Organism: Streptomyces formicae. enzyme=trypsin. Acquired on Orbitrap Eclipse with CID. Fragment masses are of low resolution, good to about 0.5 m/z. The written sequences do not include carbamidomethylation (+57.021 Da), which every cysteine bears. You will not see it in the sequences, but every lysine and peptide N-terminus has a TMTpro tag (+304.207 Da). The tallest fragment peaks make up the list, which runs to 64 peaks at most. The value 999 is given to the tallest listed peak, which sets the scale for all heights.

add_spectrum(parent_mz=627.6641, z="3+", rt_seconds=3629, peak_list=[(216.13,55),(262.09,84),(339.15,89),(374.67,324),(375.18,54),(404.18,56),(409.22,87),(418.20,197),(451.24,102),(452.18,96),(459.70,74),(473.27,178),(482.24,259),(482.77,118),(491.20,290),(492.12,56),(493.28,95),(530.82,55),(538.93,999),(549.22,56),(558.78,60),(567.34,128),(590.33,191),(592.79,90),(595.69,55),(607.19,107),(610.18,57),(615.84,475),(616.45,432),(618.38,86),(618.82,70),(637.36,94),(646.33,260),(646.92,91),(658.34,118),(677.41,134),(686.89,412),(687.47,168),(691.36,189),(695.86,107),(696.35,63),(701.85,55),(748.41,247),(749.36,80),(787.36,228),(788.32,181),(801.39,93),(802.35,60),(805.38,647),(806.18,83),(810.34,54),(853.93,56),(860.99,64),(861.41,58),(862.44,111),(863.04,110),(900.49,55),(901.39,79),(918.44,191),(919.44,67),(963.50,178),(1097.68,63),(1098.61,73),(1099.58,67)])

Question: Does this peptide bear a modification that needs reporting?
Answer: None to report.

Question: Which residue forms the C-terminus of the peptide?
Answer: That is arginine (R).

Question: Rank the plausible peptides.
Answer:
1. FGPAASQINTVNDSR - secure

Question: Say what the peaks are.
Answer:
ion	m/z
y2	262.09
y4	491.20
y5	590.33
y6	691.36
y7	805.38
y8	918.44
y8²⁺	459.70
y10²⁺	567.34
y13²⁺	686.89
b4	677.41
b5	748.41
b5²⁺	374.67
b7	963.50
b7²⁺	482.24
b8²⁺	538.93
b10²⁺	646.33
b11²⁺	695.86
b13²⁺	810.34
b14²⁺	853.93
y7-H2O	787.36
y8-H2O	900.49
y8-NH3	901.39
b10-H2O²⁺	637.36
b13-H2O²⁺	801.39
b7-H2O²⁺ or y4-H2O	473.27
y4 iso1	492.12
b5 iso1	749.36
y7 iso1	806.18
y8 iso1	919.44